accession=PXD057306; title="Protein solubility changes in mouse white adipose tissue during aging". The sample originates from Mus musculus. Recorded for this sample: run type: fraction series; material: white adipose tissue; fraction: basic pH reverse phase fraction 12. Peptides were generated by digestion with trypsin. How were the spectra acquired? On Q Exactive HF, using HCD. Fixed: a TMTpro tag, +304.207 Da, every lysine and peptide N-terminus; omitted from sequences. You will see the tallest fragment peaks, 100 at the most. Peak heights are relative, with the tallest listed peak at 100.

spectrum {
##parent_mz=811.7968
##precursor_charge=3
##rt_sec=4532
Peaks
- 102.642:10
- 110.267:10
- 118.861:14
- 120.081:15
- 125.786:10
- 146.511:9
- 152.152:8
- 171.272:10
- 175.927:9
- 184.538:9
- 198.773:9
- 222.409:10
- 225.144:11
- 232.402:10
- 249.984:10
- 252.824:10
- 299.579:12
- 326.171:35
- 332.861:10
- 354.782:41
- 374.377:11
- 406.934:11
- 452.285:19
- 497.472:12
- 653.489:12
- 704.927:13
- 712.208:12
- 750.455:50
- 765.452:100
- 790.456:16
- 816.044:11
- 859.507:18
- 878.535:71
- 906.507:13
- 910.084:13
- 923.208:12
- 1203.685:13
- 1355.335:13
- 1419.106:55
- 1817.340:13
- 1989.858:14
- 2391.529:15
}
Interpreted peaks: 750.455 -> y4, 452.285 -> b1, 765.452 -> b4, 878.535 -> b5, 790.456 -> parent-CH4SO^3, 326.171 -> int. PVE, 120.081 -> immonium F
Likeliest peptide: FALEIPVEFSM[Oxidation]VPMAK
Probability: 90%
Modified residues: oxidation on M11
Formula: C101[13C]14H183N19[15N]4O29S2
Calculated mass: 2432.3345 Da
Precursor mass error: +14.0 ppm
Intensity explained: 39%
Source protein: Murinoglobulin-1 (Mug1, P28665)
Protein positions: 516-531
Protein's organism: Mus musculus
Precursor neutral mass: 2432.369 Da
Order taken from the database: A2-E4, P6-V12, P13-K16